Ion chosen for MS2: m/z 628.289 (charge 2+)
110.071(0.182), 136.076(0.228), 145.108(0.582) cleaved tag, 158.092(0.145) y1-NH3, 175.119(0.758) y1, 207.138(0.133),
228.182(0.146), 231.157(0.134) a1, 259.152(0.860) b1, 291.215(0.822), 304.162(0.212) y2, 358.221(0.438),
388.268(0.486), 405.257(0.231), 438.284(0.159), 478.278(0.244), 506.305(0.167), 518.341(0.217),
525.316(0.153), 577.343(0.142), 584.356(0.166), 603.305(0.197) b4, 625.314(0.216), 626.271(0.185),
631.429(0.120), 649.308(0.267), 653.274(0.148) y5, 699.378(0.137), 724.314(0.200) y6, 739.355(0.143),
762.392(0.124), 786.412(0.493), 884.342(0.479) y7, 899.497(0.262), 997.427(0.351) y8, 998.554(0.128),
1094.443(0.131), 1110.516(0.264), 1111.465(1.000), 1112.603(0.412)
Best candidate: [+144.1021]-NIC[+57.0215]AMSMER (99%)
Modifications: an iTRAQ 4-plex tag on the N-terminus and carbamidomethylation on C3 | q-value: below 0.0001 | Neutral mass: 1254.563 Da | Order taken from the database: M5-M7

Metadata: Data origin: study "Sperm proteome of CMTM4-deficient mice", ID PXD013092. Origin (species): Mus musculus. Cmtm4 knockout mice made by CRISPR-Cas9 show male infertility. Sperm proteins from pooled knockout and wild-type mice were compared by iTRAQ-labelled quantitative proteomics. Experimental condition: material: sperm; itraq mix: Cmtm4 knockout and wild type. Peptides were produced with trypsin as the protease. The mass spectrometer was Q Exactive.